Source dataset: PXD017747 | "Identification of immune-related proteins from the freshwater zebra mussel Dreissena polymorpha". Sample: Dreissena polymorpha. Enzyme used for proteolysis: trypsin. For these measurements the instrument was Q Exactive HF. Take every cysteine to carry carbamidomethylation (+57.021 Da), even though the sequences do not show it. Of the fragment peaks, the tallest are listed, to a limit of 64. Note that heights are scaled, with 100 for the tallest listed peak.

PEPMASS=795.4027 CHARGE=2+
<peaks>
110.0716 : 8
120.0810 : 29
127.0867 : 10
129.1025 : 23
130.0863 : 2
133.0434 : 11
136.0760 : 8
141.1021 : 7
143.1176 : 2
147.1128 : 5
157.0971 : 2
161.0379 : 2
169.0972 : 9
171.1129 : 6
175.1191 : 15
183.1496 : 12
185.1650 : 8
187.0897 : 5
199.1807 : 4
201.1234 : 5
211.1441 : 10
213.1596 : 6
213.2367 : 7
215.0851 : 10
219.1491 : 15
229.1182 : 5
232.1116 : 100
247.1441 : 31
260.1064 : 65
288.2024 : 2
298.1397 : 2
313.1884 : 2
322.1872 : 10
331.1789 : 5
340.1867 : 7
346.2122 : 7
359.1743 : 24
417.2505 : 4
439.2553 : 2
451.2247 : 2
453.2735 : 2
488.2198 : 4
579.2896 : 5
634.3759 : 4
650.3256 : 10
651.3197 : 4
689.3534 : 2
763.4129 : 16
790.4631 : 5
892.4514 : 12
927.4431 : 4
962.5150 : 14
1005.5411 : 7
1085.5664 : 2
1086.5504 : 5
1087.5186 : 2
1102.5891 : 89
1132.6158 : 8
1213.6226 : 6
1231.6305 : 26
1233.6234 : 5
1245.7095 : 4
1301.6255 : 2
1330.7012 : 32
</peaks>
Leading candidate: CVVEPLELAQEFR (very high)
Chemical formula: C70H112N18O22S | Theoretical neutral mass: 1588.7919 Da | Matched intensity: 67% | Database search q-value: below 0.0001 | Protein match: NADH dehydrogenase [ubiquinone] iron-sulfur protein 3, mitochondrial (DPMN_178284, A0A9D4EEQ9) | Species: Dreissena polymorpha | Residues the ladder does not order: C1-V2, Q10-E11
Peak labels: Imm-F = 120.0810; a(1) = 133.0434; y(1) = 175.1191; internal PL-CO = 183.1496; internal VE-CO = 201.1234; internal PL = 211.1441; internal VE = 229.1182; a(2) = 232.1116; b(2) = 260.1064; internal LAQ = 313.1884; y(2) = 322.1872; a(3) = 331.1789; internal EPL = 340.1867; b(3) = 359.1743; internal VEPL = 439.2553; internal PLEL = 453.2735; b(4) = 488.2198; y(4) = 579.2896; y(5) = 650.3256; y(6) = 763.4129; y(7) = 892.4514; y(8) = 1005.5411; y(9)-NH3 = 1085.5664; y(9) = 1102.5891; y(10)-H2O = 1213.6226; y(10) = 1231.6305; y(11) = 1330.7012